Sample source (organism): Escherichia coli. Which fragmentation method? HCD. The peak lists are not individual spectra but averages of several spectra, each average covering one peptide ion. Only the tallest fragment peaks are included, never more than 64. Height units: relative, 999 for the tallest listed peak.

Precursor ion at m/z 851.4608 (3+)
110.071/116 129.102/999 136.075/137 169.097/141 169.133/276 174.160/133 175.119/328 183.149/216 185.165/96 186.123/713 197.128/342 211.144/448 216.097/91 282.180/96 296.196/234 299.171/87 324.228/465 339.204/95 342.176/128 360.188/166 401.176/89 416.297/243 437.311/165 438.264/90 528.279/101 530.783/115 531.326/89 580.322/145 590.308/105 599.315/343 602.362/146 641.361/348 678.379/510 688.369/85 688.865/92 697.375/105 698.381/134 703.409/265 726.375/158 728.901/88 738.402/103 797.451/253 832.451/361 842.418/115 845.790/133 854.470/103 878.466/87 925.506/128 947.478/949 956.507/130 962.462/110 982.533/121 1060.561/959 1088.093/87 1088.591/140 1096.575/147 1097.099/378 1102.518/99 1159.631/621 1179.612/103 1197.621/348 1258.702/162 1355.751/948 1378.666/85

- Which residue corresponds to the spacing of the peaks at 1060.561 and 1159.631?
  The two peaks differ by 99.070; this matches valine (V), residue mass 99.068.

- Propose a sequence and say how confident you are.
  SSGKPAIGVGAGNTPVVIDETADIKR (firm)

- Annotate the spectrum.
  175.12 y1; 416.30 y3; 531.33 y4; 602.36 y5; 703.41 y6; 832.45 y7; 947.48 y8; 1060.56 y9; 530.78 y9^2; 1159.63 y10; 580.32 y10^2; 1258.70 y11; 1355.75 y12; 678.38 y12^2; 728.90 y13^2; 878.47 y17^2; 956.51 y19^2; 1097.10 y22^2; 360.19 b4; 528.28 b6; 641.36 b7; 698.38 b8; 797.45 b9; 854.47 b10; 925.51 b11; 982.53 b12; 1096.58 b13; 1197.62 b14; 599.32 b14^2; 697.38 b16^2; 1088.09 y22-H2O^2; 1088.59 y22-NH3^2; 342.18 b4-H2O; 1179.61 b14-H2O; 590.31 b14-H2O^2; 688.37 b16-H2O^2; 688.87 b16-NH3^2; 738.40 b17-NH3^2; 845.79 precursor-NH3^3; 169.10 PA internal; 169.13 PV-CO internal; 186.12 GK internal; 197.13 PV internal; 216.10 NT internal; 282.18 PAI internal; 296.20 PVV internal; 339.20 PAIG internal; 438.26 PAIGV internal

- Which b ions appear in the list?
  b4, b6, b7, b8, b9, b10, b11, b12, b13, b14 and b16.